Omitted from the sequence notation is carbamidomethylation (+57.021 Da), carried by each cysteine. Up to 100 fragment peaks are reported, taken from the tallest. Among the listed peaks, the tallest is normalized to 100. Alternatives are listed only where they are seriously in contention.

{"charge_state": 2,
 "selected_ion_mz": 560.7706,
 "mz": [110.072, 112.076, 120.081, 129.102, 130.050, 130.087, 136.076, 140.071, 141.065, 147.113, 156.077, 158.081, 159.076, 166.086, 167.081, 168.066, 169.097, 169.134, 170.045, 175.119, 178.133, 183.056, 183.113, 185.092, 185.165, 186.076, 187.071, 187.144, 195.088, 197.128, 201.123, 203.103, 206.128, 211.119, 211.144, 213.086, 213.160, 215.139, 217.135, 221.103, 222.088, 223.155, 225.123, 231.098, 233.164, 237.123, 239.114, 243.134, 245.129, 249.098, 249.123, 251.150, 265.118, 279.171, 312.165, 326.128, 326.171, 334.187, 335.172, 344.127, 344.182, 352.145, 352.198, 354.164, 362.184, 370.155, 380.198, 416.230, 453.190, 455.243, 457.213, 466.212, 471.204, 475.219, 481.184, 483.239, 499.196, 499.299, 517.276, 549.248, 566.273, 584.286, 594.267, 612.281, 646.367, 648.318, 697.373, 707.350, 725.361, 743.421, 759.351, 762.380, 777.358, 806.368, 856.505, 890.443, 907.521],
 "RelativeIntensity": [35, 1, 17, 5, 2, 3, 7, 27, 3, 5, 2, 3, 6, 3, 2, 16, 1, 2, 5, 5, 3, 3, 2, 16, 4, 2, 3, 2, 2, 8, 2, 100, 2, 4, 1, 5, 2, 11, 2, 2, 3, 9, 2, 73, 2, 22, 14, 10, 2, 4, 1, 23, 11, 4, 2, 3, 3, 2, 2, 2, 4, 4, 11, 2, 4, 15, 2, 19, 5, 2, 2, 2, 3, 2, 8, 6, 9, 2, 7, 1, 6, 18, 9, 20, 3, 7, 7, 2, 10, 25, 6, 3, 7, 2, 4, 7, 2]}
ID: TELEMTHLF - confident
Chemical formula: C50H77N11O16S
Monoisotopic mass: 1119.5270 Da
Precursor mass error: -0.4 ppm
Explained intensity: 45%
Backbone bonds with an ion: 7 of 8
Precursor neutral mass: 1119.527 Da
Cleavage: one end was not made by the enzyme
Assignments: {"imm(H)": 110.072, "imm(F)": 120.081, "y1": 166.086, "a2": 203.103, "b2-H2O": 213.086, "b2": 231.098, "y2": 279.171, "b3-H2O": 326.171, "internal THL-H2O": 334.187, "b3": 344.182, "internal MTH-H2O": 352.145, "internal THL": 352.198, "internal MTH": 370.155, "y3": 416.230, "internal LEMT": 475.219, "internal MTHL": 483.239, "internal EMTH": 499.196, "y4": 517.276, "y5": 648.318, "y6-H2O": 759.351, "y6": 777.358, "y7": 890.443}

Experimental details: Species listed for the study: Spodoptera frugiperda and Trichoplusia ni. Conditions of this sample: strain: Sf21; material: cells; extract: tryptic peptides, high pH reversed-phase prefractionated; method: MaxQuant Andromeda peak list, HCD FTMS. The protein sample was treated with trypsin for digestion. Note that fragments of known charge are reported as if singly charged.